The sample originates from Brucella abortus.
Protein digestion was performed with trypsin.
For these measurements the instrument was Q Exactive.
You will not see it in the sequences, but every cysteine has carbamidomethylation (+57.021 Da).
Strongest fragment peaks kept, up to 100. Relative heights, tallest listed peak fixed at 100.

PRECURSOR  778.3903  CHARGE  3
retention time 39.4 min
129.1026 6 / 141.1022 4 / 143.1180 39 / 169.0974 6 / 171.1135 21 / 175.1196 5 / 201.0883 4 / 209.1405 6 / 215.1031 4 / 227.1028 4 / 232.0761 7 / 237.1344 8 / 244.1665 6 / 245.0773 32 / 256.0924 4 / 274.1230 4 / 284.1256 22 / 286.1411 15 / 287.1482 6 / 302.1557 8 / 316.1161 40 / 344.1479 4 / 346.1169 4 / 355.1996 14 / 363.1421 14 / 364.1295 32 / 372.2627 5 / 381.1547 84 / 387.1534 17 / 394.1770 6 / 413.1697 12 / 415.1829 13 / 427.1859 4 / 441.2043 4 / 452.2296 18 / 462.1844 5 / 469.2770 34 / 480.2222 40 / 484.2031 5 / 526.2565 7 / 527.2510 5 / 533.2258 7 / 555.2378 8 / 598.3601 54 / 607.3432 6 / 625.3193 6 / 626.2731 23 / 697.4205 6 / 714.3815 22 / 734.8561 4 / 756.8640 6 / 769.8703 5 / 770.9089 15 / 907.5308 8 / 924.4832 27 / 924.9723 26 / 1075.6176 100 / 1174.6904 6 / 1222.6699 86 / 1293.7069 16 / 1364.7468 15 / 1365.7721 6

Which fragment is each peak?
129.1026 -> y1-H2O; 143.1180 -> a2; 171.1135 -> b2; 244.1665 -> y2; 284.1256 -> internal-PAD; 286.1411 -> b3; 316.1161 -> internal-DEA; 344.1479 -> internal-VDE; 355.1996 -> internal-PEK; 372.2627 -> y3; 387.1534 -> internal-ADEA; 413.1697 -> internal-DEAP; 415.1829 -> b4; 427.1859 -> internal-PAEE; 484.2031 -> internal-PADEA; 526.2565 -> internal-PAEEV; 598.3601 -> y5; 625.3193 -> internal-PAEEVV; 697.4205 -> y6; 907.5308 -> y8-H2O; 924.4832 -> y18++; 1222.6699 -> y11; 1293.7069 -> y12; 1364.7468 -> y13

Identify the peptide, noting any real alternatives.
{"AVDEAPADEAAAPAEEVVPEKPK": "99%"}

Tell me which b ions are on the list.
b2, b3 and b4.

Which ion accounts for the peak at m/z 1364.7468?
That's y13 at m/z 1364.7468, in other words the last 13 residues (AAPAEEVVPEKPK), charge 1+.

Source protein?
Ribonuclease E (rne, Q57DJ7), residues 835 to 857.